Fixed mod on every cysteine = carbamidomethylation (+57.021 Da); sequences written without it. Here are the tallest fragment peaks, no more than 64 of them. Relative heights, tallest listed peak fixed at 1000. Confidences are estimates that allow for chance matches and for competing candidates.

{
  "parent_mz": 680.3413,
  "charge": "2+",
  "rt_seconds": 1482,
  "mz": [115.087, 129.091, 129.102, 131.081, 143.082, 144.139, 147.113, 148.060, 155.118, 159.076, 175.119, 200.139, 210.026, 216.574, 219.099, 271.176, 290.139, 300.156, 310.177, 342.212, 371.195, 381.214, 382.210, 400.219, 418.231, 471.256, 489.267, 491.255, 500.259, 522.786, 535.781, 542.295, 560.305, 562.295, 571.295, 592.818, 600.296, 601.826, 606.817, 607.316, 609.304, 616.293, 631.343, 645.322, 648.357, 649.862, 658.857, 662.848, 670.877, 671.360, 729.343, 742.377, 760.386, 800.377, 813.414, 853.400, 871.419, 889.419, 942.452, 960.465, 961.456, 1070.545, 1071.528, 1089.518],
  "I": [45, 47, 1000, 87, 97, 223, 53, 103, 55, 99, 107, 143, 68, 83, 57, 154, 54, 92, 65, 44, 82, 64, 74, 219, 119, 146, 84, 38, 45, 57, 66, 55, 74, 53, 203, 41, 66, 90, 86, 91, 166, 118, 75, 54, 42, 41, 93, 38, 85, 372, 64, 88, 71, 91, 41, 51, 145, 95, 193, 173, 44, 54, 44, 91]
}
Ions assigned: 148.060 y1; 219.099 y2; 290.139 y3; 418.231 y4; 489.267 y5; 560.305 y6; 631.343 y7; 760.386 y8; 889.419 y9; 960.465 y10; 1089.518 y11; 609.304 y12^2+; 143.082 b2; 271.176 b3; 400.219 b4; 471.256 b5; 600.296 b6; 729.343 b7; 800.377 b8; 871.419 b9; 942.452 b10; 1070.545 b11; 535.781 b11^2+; 571.295 b12^2+; 606.817 b13^2+; 542.295 y6-H2O; 742.377 y8-H2O; 382.210 b4-H2O; 853.400 b9-H2O; 562.295 b12-H2O^2+; 115.087 a2; 200.139 int(AK); 342.212 int(AAAK); 607.316 b13^2+ M+1
Shortlist:
1. AAKEAEEAAAKAAE: secure
Modifications: none; Formula: C56H94N16O23; Theoretical neutral mass: 1358.6678 Da; Precursor mass error: +0.2 ppm; Matched intensity: 50%; Cleavages seen: 12 of 13; Stretches of unproven order: none

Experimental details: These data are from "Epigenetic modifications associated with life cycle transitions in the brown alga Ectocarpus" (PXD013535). The sample was obtained from Ectocarpus siliculosus. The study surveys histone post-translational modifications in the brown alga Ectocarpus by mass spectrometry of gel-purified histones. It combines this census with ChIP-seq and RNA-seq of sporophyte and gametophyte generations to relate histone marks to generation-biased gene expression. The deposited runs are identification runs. Recorded for this sample: strain: Ec32; material: histones from isolated nuclei; extract: acid-extracted histones, SDS-PAGE gel band, protease digest. Enzyme used for proteolysis: trypsin. The measurements used Q Exactive HF-X as the mass spectrometer and HCD for fragmentation.